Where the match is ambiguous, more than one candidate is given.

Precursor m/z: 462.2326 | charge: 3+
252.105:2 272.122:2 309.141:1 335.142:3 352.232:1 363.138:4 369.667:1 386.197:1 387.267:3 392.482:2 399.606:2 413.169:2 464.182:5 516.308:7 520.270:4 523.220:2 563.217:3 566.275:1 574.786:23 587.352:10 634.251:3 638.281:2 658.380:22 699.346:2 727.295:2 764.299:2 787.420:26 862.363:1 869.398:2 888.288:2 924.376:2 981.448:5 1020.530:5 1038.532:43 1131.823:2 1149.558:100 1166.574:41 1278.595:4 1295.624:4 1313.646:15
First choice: AFQGGHEAAEVLR
Estimated probability: 99%
Modifications: none | Calculated monoisotopic mass: 1383.6895 Da | Mass error: -9.8 ppm | Cleavages seen: 8 of 12 | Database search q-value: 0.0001 | From protein: FAD-binding PCMH-type domain-containing protein (PDIGIT_LOCUS13729, A0A9W4XQH9) | Position in protein: 505-517 | Organism: Periconia digitata | Stretches of unproven order: G4-H6, V11-R13
Identified fragments: internal-GGH 252.105 | internal-EAA 272.122 | y3 387.267 | y4 516.308 | y11-18^2+ 574.786 | y5 587.352 | y6 658.380 | y7 787.420 | y10 1038.532 | y11-17 1149.558 | y11 1166.574 | y12-18 1295.624 | y12 1313.646

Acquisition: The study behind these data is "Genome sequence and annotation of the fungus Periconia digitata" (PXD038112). The sample was obtained from Periconia digitata. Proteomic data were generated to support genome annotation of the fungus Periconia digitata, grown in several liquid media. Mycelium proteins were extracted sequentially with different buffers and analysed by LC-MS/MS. Experimental condition: strain: Y3 (CNCM I-4278); material: mycelium. Digestion enzyme: trypsin. Instrument for these spectra: timsTOF Pro.